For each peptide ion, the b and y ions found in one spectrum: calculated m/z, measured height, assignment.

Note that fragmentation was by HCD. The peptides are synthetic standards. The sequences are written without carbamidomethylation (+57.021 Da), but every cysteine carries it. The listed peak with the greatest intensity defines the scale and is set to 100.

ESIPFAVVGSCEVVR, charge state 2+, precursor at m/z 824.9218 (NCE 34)
- 175.119, 13% y1
- 217.082, 10% b2
- 274.187, 4% y2
- 330.166, 2% b3
- 373.256, 5% y3
- 453.229, 1% y8++
- 502.298, 2% y4
- 645.324, 1% b6
- 660.342, 6% y12++
- 662.329, 5% y5
- 716.884, 1% y13++
- 749.361, 14% y6
- 806.383, 93% y7
- 905.451, 100% y8
- 987.515, 1% b10
- 1004.519, 51% y9
- 1075.556, 58% y10
- 1222.625, 25% y11
- 1319.678, 75% y12
- 1432.762, 1% y13

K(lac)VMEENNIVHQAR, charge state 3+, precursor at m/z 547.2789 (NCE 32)
- 175.119, 100% y1
- 246.156, 17% y2
- 256.140, 5% y4++
- 300.192, 25% b2
- 374.215, 29% y3
- 402.184, 6% b6++
- 511.274, 82% y4
- 540.781, 19% y9++
- 560.275, 1% b4
- 565.282, 10% b9++
- 605.302, 14% y10++
- 610.342, 47% y5
- 670.822, 81% y11++
- 720.357, 25% y12++
- 723.426, 18% y6
- 803.360, 3% b6
- 837.469, 18% y7
- 917.403, 9% b7
- 951.512, 16% y8
- 1030.487, 2% b8
- 1080.554, 6% y9
- 1209.597, 3% y10
- 1340.638, 3% y11

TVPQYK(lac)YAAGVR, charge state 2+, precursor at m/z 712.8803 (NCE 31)
- 175.119, 19% y1
- 201.123, 13% b2
- 274.187, 1% y2
- 298.176, 2% b3
- 331.209, 12% y3
- 402.246, 12% y4
- 426.235, 2% b4
- 473.283, 12% y5
- 500.267, 5% y8++
- 512.261, 1% b8++
- 564.296, 10% y9++
- 589.298, 15% b5
- 612.822, 100% y10++
- 636.346, 27% y6
- 662.356, 5% y11++
- 789.414, 1% b6
- 836.462, 25% y7
- 999.526, 62% y8
- 1127.584, 11% y9
- 1224.637, 39% y10